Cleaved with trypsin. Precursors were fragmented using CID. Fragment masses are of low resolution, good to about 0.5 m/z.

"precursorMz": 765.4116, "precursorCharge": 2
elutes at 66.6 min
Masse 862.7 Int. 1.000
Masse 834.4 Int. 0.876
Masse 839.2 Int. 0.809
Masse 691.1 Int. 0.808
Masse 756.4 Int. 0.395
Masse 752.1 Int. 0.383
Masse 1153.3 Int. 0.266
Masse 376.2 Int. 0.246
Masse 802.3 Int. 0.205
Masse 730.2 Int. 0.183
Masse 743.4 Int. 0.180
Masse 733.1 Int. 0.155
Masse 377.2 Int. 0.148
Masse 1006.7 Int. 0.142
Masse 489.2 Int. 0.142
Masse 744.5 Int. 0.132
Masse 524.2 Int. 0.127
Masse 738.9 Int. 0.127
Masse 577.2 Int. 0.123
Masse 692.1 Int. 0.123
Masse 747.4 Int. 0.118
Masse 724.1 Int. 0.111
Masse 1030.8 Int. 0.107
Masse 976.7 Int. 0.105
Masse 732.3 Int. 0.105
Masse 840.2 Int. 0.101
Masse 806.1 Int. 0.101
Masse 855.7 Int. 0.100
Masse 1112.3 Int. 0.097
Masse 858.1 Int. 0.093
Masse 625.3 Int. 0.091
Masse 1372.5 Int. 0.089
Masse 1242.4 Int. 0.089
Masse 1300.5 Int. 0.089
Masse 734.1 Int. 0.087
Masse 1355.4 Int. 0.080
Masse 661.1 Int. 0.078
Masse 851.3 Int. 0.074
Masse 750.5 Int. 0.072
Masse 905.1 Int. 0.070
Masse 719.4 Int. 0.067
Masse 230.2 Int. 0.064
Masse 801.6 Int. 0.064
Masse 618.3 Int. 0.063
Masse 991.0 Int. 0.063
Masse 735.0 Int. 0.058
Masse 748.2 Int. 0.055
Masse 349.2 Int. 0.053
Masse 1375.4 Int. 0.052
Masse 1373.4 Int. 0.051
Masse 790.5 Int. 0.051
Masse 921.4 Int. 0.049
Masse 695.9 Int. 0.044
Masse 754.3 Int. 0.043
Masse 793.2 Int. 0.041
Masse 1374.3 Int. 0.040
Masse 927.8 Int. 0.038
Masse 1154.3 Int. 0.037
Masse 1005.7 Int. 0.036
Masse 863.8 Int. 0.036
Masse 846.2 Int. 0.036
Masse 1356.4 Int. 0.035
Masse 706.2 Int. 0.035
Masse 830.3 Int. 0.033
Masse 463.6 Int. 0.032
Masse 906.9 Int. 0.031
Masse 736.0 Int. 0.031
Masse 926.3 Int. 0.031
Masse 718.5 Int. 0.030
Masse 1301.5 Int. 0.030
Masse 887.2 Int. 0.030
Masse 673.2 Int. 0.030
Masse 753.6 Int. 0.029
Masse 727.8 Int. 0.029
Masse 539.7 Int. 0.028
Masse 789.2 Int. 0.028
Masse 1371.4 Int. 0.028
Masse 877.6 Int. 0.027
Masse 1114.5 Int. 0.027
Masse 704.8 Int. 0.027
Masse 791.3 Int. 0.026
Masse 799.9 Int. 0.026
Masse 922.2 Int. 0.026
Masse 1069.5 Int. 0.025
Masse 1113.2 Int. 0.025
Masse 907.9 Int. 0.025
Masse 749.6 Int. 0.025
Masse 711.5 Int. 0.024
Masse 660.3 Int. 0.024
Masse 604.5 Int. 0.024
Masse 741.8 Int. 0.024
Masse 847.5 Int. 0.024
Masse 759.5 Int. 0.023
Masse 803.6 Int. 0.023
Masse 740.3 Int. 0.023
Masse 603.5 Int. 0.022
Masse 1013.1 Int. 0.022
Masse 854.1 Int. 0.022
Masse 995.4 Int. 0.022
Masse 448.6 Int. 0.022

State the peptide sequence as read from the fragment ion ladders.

At charge 2+, a precursor m/z of 765.4116 gives a neutral mass of 1528.809 Da.

The y ladder begins at 19.018 (water plus a proton) and is read from the C-terminus:
y 691.1: +672.1 = a gap of unknown composition
y 806.1: +115.0 = D
y 1153.3: +347.2 = a gap of unknown composition
Difference between MH+ and the last y ion: 376.5 = F with the terminal +229.16

b series, read from the N-terminus, starting from a proton (1.007):
b2 524.2: +523.2 = possibly F + F, or F + M(+15.99), or M + Y, or M(+15.99) + M(+15.99), after taking off the terminal +229.16 (order not shown)
b3 625.3: +101.1 = T
b4 724.1: +98.8 = V
b5 839.2: +115.1 = D
b6 926.3: +87.1 = S
b8 1114.5: +188.2 = possibly G + M, or S + T (order not shown)
b 1242.4: +127.9 = possibly Q, or A + G (order not shown)
b 1355.4: +113.0 = L/I
The last b ion falls 156.4 short of MH+ minus water, which corresponds to R

Joining the ladders at b 524.2 and y 1153.3: 146.7 = F

So far the sequence reads [+229.1629]-FFTVDS[188.2 Da][127.9 Da]LR, with masses in place of the unread parts. L = Leu or Ile.

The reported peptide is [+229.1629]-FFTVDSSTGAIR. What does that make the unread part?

188.2 = ST (calculated 188.080)
127.9 = GA (calculated 128.059)
Whole peptide: calculated 1528.809 Da, measured 1528.809.

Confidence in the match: very high
Fragment annotation:
349.2 → a1
524.2 → b2
577.2 → y11^2
625.3 → b3
673.2 → y7-18
691.1 → y7
692.1 → y7 isotope
706.2 → b4-18
724.1 → b4
756.4 → p-18^2
789.2 → y8-17
806.1 → y8
839.2 → b5
840.2 → b5 isotope
887.2 → y9-18
926.3 → b6
995.4 → b7-18
1114.5 → b8
1153.3 → y11
1154.3 → y11 isotope
1242.4 → b10
1355.4 → b11
1356.4 → b11 isotope